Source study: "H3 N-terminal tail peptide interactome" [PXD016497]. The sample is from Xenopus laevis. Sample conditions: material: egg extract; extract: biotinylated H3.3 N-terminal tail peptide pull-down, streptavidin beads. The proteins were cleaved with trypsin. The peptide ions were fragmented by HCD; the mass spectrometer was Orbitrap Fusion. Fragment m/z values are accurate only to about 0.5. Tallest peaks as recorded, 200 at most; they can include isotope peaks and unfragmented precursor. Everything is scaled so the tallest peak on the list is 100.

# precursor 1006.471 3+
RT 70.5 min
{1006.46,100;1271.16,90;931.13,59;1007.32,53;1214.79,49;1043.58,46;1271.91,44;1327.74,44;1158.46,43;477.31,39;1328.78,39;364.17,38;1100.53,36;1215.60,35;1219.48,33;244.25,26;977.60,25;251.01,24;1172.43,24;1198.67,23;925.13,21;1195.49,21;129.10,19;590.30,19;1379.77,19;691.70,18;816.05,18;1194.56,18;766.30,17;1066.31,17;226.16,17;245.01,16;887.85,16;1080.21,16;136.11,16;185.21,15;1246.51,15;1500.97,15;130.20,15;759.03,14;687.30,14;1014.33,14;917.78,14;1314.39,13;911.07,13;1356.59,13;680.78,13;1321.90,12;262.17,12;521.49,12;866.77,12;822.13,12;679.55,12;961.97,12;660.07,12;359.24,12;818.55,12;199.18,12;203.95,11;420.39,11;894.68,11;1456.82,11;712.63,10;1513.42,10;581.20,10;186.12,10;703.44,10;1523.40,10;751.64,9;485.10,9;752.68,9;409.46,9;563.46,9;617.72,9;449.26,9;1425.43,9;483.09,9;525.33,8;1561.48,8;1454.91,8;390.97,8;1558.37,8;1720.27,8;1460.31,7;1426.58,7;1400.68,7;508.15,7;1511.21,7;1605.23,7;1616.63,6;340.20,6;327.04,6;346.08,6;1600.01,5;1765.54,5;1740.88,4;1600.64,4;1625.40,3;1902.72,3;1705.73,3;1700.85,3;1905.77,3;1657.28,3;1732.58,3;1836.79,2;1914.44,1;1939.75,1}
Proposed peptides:
1. LLHLLLDDMPTRPYSADGEGGMEDESR (confidence 0.99)
Modifications: none; Calculated mass: 3016.3906 Da; Intensity explained: 34%; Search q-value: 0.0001; Order taken from the database: D8-M9, T11-A16, G18-G21, M22-D24, S26-R27
Peak annotations: y23^2 1271.16 | y25^3 931.13 | y22^2 1214.79 | y24^2 1327.74 | y21^2 1158.46 | b4 477.31 | b3 364.17 | y20^2 1100.53 | y18^2 977.60 | b5 590.30 | y6 766.30 | y10 1066.31 | immonium Y 136.11 | b24^2 1314.39 | y2 262.17 | b7 818.55 | a2 199.18 | b10^2 581.20 | b6 703.44 | y14^2 or b21^3 751.64 | a4 449.26 | y3 390.97 | b12-H2O 1400.68 | b3-H2O 346.08 | b16 1836.79